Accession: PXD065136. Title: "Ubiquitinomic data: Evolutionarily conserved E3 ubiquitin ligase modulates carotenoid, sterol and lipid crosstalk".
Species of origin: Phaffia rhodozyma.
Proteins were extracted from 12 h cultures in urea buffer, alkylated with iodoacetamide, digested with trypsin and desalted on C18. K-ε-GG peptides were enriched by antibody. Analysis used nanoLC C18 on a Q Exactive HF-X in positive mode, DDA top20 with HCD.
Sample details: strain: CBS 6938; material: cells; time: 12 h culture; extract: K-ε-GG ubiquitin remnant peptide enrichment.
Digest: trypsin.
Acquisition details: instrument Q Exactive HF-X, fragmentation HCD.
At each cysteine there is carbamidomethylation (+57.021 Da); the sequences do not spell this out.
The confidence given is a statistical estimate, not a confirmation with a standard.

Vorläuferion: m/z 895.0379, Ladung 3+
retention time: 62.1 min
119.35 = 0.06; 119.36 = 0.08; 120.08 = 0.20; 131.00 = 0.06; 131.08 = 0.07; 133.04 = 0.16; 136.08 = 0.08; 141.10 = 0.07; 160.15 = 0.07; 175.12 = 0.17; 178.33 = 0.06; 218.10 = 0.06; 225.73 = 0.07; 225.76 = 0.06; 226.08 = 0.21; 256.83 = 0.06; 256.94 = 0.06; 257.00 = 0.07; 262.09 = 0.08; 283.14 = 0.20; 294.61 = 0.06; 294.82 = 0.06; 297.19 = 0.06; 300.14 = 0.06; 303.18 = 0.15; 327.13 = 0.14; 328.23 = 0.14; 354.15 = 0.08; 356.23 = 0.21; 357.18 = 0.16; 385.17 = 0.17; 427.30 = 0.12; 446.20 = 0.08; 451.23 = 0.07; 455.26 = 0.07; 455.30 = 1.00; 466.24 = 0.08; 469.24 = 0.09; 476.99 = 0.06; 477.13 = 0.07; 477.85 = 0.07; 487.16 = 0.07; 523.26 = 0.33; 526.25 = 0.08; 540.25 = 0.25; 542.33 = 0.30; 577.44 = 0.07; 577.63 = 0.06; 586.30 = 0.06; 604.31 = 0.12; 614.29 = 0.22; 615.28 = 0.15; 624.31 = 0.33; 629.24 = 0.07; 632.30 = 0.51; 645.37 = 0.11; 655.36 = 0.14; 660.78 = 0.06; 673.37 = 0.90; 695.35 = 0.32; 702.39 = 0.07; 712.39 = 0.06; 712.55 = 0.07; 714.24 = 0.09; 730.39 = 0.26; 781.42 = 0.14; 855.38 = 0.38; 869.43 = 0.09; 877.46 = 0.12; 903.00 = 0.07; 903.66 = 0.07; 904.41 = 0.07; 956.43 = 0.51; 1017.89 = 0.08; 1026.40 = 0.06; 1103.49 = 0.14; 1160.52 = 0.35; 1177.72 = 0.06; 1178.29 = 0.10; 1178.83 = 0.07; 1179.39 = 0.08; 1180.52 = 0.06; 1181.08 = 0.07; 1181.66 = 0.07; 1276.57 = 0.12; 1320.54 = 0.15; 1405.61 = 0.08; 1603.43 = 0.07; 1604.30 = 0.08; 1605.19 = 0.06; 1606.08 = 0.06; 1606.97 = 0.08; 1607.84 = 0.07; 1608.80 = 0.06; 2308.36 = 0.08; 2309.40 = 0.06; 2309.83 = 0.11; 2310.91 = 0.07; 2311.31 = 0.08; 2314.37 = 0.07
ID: YPANSVPNDCSGTCGFTCATGYQR
Match probability: 99%
Runners-up: none close
Mods: only the fixed ones; Theoretical neutral mass: 2682.0897 Da; Cleavages seen: 13 of 23; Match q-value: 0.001; Source protein: Protein CPL1-like domain-containing protein (A0A0F7SS57); Position in protein: 100-123; Precursor neutral mass: 2682.092 Da
Interpreted peaks: immonium F = 120.08 | immonium C(cam) = 133.04 | immonium Y = 136.08 | y1 = 175.12 | int PAN = 283.14 | y2 = 303.18 | int PND = 327.13 | b4 = 446.20 | y3 = 466.24 | int PANSV = 469.24 | int PNDC = 487.16 | y4 = 523.26 | a6 = 604.31 | b6-18 = 614.29 | b6-17 = 615.28 | y5 = 624.31 | b6 = 632.30 | y11(2+) = 660.78 | y6 = 695.35 | y7 = 855.38 | y8 = 956.43 | y18-17(2+) = 1017.89 | y18(2+) = 1026.40 | y9 = 1103.49 | y10 = 1160.52 | y11 = 1320.54